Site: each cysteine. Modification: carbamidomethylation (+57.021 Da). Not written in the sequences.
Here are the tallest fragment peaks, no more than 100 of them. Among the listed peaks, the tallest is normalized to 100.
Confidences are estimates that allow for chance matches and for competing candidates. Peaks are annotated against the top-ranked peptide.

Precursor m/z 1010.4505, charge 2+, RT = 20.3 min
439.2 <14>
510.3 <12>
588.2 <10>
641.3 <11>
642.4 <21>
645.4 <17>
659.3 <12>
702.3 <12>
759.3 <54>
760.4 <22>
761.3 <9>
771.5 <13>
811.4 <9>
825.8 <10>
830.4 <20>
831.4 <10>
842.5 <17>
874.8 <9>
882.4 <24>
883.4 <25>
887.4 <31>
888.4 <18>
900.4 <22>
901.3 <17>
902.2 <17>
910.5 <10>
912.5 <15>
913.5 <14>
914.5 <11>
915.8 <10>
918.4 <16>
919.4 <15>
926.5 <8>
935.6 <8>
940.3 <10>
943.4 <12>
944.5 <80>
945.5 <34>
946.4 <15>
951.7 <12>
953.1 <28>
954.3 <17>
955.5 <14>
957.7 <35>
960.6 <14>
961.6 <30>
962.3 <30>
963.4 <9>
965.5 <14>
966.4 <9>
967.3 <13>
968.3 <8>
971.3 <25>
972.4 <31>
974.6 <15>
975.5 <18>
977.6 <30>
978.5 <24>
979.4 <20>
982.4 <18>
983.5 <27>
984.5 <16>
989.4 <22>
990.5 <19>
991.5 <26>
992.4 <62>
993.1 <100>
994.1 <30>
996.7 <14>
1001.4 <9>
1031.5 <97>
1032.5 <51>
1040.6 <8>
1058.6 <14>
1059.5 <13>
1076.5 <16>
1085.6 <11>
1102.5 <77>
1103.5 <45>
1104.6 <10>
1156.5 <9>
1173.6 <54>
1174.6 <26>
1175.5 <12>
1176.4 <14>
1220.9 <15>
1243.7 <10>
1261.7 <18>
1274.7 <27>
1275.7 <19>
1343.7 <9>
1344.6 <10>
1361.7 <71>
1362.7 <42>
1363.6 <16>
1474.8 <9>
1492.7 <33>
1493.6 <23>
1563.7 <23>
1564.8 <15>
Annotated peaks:
y7	588.2
y8	645.4
y9	702.3
y10	759.3
y12	887.4
y13	944.5
y14	1031.5
y15	1102.5
y16	1173.6
y17	1274.7
y18	1361.7
y19	1492.7
y20	1563.7
y23^2	910.5
b7	659.3
b10	918.4
b11	989.4
b12	1076.5
y16-NH3	1156.5
y18-NH3	1344.6
b5-H2O	439.2
b6-H2O	510.3
b7-H2O	641.3
b7-NH3	642.4
b10-H2O	900.4
b11-NH3	972.4
b12-H2O	1058.6
b9-NH3 or y11	830.4
prec-H2O^2	1001.4
y10+i	760.4
y12+i	888.4
y13+i	945.5
y14+i	1032.5
y15+i	1103.5
y16+i	1174.6
y17+i	1275.7
y18+i	1362.7
y19+i	1493.6
y20+i	1564.8
Proposed peptide: EAANAAMSTAASGGAGGGGGGGANR
Confidence: confident
Mods: none
Formula: C76H126N30O33S
Calculated monoisotopic mass: 2018.8824 Da
Stretches of unproven order: E1-A2, A3-A5, G14-A15, G19-R25

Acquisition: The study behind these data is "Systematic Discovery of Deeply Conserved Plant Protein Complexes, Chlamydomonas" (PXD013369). Sample from Chlamydomonas reinhardtii. Sample details: run type: fraction series; material: whole cells; fraction: 50. The protease used was trypsin. The spectra were recorded with CID fragmentation. The fragment scans are low resolution (about ±0.5 m/z).